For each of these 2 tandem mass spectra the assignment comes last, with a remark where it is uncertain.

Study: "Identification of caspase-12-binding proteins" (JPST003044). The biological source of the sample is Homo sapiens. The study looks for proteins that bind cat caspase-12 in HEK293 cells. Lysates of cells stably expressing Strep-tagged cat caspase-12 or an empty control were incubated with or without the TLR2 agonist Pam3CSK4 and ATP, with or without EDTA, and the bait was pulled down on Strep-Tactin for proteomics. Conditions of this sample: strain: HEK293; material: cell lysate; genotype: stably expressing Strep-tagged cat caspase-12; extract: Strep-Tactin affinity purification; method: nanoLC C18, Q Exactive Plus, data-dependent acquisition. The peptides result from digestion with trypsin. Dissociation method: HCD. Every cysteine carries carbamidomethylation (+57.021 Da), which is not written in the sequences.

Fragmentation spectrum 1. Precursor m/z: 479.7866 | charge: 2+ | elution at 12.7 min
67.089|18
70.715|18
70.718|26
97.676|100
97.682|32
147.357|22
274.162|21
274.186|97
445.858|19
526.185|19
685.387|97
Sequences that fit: unidentified

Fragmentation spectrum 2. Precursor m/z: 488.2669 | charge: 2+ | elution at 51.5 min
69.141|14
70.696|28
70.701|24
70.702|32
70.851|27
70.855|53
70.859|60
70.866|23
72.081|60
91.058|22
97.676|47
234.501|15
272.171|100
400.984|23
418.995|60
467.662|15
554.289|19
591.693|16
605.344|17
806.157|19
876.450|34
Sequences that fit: unknown